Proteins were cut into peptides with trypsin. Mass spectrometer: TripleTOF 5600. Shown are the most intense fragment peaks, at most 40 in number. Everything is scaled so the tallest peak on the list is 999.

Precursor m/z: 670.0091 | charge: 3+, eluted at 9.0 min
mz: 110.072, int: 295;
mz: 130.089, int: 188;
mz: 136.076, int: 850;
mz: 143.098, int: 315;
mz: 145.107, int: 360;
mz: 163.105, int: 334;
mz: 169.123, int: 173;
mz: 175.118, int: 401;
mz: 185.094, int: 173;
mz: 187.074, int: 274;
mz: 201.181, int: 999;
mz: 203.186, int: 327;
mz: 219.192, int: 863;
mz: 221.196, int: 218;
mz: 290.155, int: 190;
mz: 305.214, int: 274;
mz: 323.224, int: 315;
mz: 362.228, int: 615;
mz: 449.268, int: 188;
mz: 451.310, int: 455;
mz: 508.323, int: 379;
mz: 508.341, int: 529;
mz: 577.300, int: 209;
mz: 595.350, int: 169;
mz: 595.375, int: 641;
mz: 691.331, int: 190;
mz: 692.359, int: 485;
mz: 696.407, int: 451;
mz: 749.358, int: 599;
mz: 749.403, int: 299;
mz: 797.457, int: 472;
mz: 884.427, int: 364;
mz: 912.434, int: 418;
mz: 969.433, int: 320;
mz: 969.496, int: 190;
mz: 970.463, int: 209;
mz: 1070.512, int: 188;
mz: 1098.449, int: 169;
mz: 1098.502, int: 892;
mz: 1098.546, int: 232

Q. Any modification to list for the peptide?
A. Yes, it has an iTRAQ 8-plex tag on the N-terminus and an iTRAQ 8-plex tag on K14.

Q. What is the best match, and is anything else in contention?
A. [iTRAQ8plex]-GSQDGYGEITTSGK[iTRAQ8plex] (confident, 99%)

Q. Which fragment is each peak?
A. {"imm Y": 136.076, "intact tag": 305.214, "b1": 362.228, "b2": 449.268, "y1": 451.310, "y2": 508.341, "y3": 595.375, "b4": 692.359, "y4": 696.407, "b5": 749.358, "y5": 797.457, "b6": 912.434, "b8": 1098.502}

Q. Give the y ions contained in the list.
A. y1, y2, y3, y4 and y5.